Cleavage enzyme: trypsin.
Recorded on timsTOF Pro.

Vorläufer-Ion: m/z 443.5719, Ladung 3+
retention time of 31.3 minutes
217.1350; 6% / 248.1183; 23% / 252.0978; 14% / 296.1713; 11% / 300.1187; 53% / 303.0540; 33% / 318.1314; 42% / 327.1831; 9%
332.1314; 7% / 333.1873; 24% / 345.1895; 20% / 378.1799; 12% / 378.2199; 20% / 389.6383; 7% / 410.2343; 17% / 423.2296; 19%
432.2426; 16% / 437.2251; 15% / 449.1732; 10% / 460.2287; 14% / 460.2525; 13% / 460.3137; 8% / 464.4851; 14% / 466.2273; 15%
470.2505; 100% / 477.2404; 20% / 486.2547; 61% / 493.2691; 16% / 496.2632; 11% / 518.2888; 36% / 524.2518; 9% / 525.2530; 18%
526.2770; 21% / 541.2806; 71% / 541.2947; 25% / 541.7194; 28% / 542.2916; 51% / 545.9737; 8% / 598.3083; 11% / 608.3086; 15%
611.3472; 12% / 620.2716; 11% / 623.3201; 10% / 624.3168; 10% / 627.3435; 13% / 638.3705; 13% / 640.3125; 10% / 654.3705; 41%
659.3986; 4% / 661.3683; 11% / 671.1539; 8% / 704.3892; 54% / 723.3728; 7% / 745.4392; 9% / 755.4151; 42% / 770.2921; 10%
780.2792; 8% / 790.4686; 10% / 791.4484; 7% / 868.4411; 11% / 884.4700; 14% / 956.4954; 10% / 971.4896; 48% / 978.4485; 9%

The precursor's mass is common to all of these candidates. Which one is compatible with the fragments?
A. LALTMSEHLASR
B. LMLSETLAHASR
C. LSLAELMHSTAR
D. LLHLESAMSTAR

Best fit: B
Count of matched b and y ions: 2 for A, 9 for B, 1 for C and 1 for D.

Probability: 0.99
Ion assignments: 217.14 -> a2+; 300.12 -> internal SET-H2O; 318.13 -> internal SET; 333.19 -> y3+; 470.25 -> y4+; 477.24 -> y9-H2O++; 486.25 -> y9++; 524.25 -> y5-NH3+; 541.28 -> y5+; 608.31 -> y11++; 654.37 -> y6+; 755.42 -> y7+; 884.47 -> y8+; 971.49 -> y9+